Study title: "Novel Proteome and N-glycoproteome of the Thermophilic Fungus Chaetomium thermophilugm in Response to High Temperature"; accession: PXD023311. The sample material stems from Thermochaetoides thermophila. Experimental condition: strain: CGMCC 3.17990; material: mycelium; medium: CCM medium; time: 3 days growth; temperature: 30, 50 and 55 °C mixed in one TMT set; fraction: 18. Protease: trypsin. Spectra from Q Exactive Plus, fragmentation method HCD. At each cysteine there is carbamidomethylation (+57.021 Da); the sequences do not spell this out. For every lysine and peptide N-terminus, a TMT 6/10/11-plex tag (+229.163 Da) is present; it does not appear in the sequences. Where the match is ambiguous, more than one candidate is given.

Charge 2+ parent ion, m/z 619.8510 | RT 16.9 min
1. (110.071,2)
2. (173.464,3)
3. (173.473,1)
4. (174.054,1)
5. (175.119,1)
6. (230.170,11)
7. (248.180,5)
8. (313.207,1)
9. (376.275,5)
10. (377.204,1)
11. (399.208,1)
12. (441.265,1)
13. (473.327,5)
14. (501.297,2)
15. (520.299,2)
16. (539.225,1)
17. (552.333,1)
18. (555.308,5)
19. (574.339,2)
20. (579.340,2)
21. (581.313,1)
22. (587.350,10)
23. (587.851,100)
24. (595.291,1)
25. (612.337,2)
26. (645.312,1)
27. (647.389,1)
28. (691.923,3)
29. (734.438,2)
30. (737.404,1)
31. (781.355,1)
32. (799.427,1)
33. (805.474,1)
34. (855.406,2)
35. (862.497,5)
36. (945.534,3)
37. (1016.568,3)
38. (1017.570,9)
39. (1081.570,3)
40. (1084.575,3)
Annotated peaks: y1 +K at 376.275, y4 +NPF at 734.438, y5 +A at 805.474, y6 +G at 862.497, b1 +M(ox) at 377.204, b3-CH4SO at 441.265, b4-CH4SO at 555.308, b6-CH4SO at 799.427, prec-CH4SO++ at 587.851, tag ion at 230.170
Candidate: M(ox)GANPFK
Certainty: high, 90%
Other contenders: none found
Mods: oxidation on M1 | Precursor mass error: -1.6 ppm | Backbone bonds with an ion: 4 of 6 | Source protein: Elongation factor G, mitochondrial (MEF1, G0SBX5) | Organism: Chaetomium thermophilum | Precursor neutral mass: 1237.687 Da